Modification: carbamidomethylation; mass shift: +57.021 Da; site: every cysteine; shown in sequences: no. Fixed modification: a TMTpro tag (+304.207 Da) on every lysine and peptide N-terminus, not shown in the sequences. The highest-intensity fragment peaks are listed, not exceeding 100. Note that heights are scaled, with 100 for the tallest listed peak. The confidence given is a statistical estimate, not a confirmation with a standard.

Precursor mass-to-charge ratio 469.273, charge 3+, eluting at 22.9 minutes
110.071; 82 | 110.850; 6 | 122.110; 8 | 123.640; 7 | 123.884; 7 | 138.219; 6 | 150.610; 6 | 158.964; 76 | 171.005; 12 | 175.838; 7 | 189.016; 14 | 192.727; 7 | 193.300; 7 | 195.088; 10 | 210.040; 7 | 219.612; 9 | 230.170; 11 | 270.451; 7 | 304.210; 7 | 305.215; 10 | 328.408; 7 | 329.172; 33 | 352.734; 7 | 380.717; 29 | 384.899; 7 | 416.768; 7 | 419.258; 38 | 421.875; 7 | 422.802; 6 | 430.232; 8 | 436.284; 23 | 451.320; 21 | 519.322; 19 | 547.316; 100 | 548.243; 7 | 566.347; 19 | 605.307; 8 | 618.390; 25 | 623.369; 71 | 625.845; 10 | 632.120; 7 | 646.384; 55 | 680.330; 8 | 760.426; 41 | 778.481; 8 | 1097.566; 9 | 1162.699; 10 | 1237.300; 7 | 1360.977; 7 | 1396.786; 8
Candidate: NQVHGDK, probability 99%
Modified residues: only the fixed ones; Elemental formula: C48[13C]14H102N14[15N]4O18; Calculated mass: 1404.7971 Da; Source protein: Guanine nucleotide-binding protein subunit alpha-13 (Gna13, Q6Q7Y5); Protein's organism: Rattus norvegicus; Precursor neutral mass: 1404.797 Da
Peak assignments: y1 = 451.320; y2 = 566.347; y3 = 623.369; y4 = 760.426; y4^2 = 380.717; b1 = 419.258; b2 = 547.316; b3 = 646.384; a2 = 519.322; a3 = 618.390; internal HG = 195.088; Imm-H = 110.071; intact tag = 305.215

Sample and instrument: Species of origin: Rattus norvegicus. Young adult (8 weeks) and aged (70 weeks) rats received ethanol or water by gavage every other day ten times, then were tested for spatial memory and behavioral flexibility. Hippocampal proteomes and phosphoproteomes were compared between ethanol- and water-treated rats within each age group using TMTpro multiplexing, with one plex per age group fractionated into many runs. Sample conditions: material: hippocampus; time: young adult (8 weeks old at start); tmt mix: ethanol gavage and water gavage rats; fraction: 23. Protein digestion was performed with trypsin. MS used: Q Exactive HF.